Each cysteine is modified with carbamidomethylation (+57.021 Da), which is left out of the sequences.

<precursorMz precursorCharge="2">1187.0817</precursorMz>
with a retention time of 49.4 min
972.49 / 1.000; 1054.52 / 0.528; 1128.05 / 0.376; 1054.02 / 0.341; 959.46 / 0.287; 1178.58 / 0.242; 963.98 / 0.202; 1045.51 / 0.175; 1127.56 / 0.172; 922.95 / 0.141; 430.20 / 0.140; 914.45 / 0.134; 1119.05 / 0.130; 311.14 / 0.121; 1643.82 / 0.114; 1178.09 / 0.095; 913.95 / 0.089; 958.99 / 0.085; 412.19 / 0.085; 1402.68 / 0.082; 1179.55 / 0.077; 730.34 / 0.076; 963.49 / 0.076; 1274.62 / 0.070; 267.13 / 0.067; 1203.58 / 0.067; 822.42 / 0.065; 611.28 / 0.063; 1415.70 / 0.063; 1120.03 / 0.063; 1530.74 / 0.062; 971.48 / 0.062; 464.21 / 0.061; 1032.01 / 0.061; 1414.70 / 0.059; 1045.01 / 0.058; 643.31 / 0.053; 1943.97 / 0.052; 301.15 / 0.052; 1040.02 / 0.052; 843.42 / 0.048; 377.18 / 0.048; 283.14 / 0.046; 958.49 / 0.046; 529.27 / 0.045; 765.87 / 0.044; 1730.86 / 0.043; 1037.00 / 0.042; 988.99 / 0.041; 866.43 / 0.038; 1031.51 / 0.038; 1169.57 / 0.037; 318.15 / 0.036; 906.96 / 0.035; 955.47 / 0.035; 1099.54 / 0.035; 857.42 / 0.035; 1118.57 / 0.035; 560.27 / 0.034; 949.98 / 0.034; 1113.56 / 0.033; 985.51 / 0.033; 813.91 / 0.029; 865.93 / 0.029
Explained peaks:
- y2 +FT, 267.13
- y3 +Y, 430.20
- y4 +V, 529.27
- y5 +N, 643.31
- y6 +S, 730.34
- y7 +L, 843.42
- y8 +Q, 971.48
- y9 +Q, 1099.54
- y12 +PFA, 1414.70
- b3 +MSV, 318.15
- b5 +LE, 560.27
- b8 +ENR, 959.46
- b10 +PF, 1203.58
- b11 +A, 1274.62
- b12 +Q, 1402.68
- b13 +Q, 1530.74
- b13^2+, 765.87
- b14 +L, 1643.82
- b14^2+, 822.42
- b15 +S, 1730.86
- b15^2+, 865.93
- b16^2+ +N, 922.95
- b17 +V, 1943.97
- b17^2+, 972.49
- b18^2+ +Y, 1054.02
- y3-H2O, 412.19
- b14-NH3^2+, 813.91
- b15-NH3^2+, 857.42
- b16-H2O^2+, 913.95
- b16-NH3^2+, 914.45
- b17-H2O^2+, 963.49
- b17-NH3^2+, 963.98
- b18-H2O^2+, 1045.01
- b18-NH3^2+, 1045.51
- b19-NH3^2+, 1119.05
- prec-NH3^2+, 1178.58
- internal YF-CO, 283.14
- internal SNV, 301.15
- internal YF, 311.14
- internal NVY, 377.18
- internal SNVY, 464.21
- b15^2+ iso1, 866.43
- b18^2+ iso1, 1054.52
- y12 iso1, 1415.70
Likeliest peptide: MSVLEENRPFAQQLSNVYFT
P(correct): 99%
Not ruled out: none found
Mods: none
Formula: C106H161N27O33S
Calculated mass: 2372.1471 Da
Explained intensity: 78%
Backbone bonds with an ion: 12 of 19
Measured neutral mass: 2372.149 Da

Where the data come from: The sample: run type: standard. The method of fragmentation was HCD. Source: synthetic peptides.